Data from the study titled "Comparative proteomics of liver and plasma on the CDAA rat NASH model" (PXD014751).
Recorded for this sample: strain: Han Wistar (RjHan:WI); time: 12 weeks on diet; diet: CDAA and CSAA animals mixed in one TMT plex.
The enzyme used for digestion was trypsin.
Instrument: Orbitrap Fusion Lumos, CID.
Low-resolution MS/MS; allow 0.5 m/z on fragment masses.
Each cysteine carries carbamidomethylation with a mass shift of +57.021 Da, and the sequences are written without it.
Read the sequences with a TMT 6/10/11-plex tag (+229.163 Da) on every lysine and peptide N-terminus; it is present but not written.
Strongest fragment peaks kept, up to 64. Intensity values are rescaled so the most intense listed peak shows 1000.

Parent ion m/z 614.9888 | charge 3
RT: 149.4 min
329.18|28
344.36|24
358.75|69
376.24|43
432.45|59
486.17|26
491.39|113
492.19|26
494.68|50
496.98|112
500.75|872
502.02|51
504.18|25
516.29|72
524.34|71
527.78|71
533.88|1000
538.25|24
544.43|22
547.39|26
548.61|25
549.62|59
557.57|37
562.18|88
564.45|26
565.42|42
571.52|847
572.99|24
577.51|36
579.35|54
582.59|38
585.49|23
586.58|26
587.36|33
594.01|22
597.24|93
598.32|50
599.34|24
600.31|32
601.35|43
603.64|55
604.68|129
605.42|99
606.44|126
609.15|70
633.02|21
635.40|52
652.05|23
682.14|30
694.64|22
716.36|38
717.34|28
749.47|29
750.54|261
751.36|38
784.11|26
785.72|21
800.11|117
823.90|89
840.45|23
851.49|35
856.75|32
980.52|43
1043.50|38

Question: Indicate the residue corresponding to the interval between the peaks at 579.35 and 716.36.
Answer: The residue matching the gap of 137.01 is histidine (H), residue mass 137.06.

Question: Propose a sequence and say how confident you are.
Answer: YVSHFETDGPHVLL (99%)

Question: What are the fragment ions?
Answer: y3 = 344.36, y6 = 635.40, y8 = 851.49, y9 = 980.52, y10(2+) = 564.45, b3 = 579.35, b4 = 716.36, b6(2+) = 496.98, b8(2+) = 604.68, b11(3+) = 500.75, b12(2+) = 800.11, b12(3+) = 533.88, b13(3+) = 571.52, b11(2+) or y7 = 750.54

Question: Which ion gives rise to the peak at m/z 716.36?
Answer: For m/z 716.36, the assignment is b4: the first 4 residues (YVSH), charge 1+.

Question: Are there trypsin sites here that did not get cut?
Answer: No missed sites.

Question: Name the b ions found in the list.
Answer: b3, b4, b6, b8, b11, b12 and b13.